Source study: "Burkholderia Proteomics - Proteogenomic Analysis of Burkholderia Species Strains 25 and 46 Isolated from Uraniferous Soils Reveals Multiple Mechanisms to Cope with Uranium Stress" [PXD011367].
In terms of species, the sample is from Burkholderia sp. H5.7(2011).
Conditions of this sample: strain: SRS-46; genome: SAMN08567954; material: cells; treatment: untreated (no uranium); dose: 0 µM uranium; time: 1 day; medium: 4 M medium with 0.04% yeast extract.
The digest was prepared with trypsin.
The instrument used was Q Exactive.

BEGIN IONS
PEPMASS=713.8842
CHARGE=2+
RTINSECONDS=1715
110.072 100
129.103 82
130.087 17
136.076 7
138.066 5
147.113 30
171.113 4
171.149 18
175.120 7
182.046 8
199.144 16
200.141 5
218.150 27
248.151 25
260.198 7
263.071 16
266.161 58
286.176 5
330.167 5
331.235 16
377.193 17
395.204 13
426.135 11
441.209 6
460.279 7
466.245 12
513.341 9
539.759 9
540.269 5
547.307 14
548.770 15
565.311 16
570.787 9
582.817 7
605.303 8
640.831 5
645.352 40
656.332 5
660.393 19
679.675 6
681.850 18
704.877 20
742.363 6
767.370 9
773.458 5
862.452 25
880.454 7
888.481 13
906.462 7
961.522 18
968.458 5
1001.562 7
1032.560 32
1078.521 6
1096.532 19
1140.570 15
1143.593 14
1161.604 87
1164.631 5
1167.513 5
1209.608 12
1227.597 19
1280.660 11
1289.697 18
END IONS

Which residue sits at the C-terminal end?
It is lysine (K).

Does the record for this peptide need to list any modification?
None to report.

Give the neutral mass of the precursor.
Evaluating 2 × (m/z − 1.00728) gives 1425.754 Da.

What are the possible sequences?
HKEAVSDLSELAK [confident]

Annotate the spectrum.
147.113 -> y1, 218.150 -> y2, 331.235 -> y3, 460.279 -> y4, 547.307 -> y5, 660.393 -> y6, 862.452 -> y8, 961.522 -> y9, 1032.560 -> y10, 1161.604 -> y11, 1289.697 -> y12, 645.352 -> y12²⁺, 266.161 -> b2, 395.204 -> b3, 466.245 -> b4, 565.311 -> b5, 767.370 -> b7, 880.454 -> b8, 1096.532 -> b10, 548.770 -> b10²⁺, 1209.608 -> b11, 605.303 -> b11²⁺, 1280.660 -> b12, 640.831 -> b12²⁺, 129.103 -> y1-H2O, 130.087 -> y1-NH3, 200.141 -> y2-H2O, 1143.593 -> y11-H2O, 248.151 -> b2-H2O, 377.193 -> b3-H2O, 1078.521 -> b10-H2O, 539.759 -> b10-H2O²⁺, 704.877 -> p-H2O²⁺, 171.113 -> int AV, 330.167 -> int LSE, 110.072 -> imm H

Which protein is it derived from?
2-oxoglutarate dehydrogenase E1 component (E3D37_08625, A0AAX2RVS6, Burkholderia cepacia), residues 797 to 809 (other genes whose proteins hold it: 4).